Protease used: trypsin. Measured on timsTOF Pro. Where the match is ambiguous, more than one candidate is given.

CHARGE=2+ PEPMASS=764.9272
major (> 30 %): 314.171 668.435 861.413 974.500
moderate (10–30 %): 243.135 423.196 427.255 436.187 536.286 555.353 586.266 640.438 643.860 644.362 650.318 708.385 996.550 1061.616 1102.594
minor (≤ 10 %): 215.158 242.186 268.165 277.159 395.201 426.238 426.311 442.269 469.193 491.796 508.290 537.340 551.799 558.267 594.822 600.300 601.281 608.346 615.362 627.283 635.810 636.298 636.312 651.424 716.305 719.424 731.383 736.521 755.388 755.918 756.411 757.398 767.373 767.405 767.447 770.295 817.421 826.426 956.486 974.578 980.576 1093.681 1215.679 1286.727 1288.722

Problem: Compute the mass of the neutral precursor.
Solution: Result 1527.840 Da; calc: (m/z − 1.00728) × 2.

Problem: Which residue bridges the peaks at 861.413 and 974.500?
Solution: The gap comes to 113.087. The residue that fits is leucine or isoleucine (L/I), residue mass 113.084.

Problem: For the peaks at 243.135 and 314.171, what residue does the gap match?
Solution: Taking the difference yields 71.036, in agreement with alanine (A), residue mass 71.037.

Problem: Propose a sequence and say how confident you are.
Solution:
1. LEALKLPNTIC[Carbamidomethyl]EK [confident, 99%]

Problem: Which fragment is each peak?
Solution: internal-LK at 242.186, b2+ at 243.135, b3+ at 314.171, internal-LPNT at 426.238, internal-ALKL at 426.311, b4+ at 427.255, y3+ at 436.187, internal-EALK at 442.269, b5-H2O+ at 537.340, y9++ at 551.799, b5+ at 555.353, internal-PNTIC[Carbamidomethyl] at 586.266, y10++ at 608.346, a6+ at 640.438, y11++ at 643.860, y11++ iso1 at 644.362, y5+ at 650.318, b6+ at 668.435, y12++ at 708.385, prec-H2O++ at 755.918, prec-NH3++ at 756.411, y7+ at 861.413, y8-H2O+ at 956.486, y8+ at 974.500, b9+ at 980.576, y9+ at 1102.594, y10+ at 1215.679, y11+ at 1286.727